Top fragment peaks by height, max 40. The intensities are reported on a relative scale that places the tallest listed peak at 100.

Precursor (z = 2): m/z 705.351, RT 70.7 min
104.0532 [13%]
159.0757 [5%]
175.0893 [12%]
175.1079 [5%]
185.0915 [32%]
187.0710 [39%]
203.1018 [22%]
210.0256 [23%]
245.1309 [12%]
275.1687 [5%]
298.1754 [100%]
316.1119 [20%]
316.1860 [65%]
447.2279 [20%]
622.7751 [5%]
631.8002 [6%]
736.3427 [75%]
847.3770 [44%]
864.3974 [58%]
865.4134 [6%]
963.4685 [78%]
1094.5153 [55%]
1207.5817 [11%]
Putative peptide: TTLMVQGTTSDAGK (90%)
Modified residues: none
Bonds covered: 6 of 13
Protein: Cobyric acid synthase (cobQ, Q88M97)
Identified fragments: [(104.05, "immonium M"), (159.08, "internal GT"), (175.11, "a2+"), (185.09, "b2-H2O+"), (187.07, "internal DA"), (203.10, "b2+"), (245.13, "internal LM"), (275.17, "y3+"), (298.18, "b3-H2O+"), (316.19, "b3+"), (447.23, "b4+"), (736.34, "y8+"), (847.38, "y9-NH3+"), (864.40, "y9+"), (963.47, "y10+"), (1094.52, "y11+"), (1207.58, "y12+")]

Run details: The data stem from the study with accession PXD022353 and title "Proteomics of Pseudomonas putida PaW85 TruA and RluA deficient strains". Source organism: Pseudomonas putida KT2440. Conditions of this sample: strain: PaW85 (KT2440 isogenic); material: whole cells; genotype: rluA deletion; medium: M9 glucose + casamino acids; time: mid-log phase. The digest was prepared with trypsin. The peptides were measured on LTQ Orbitrap XL.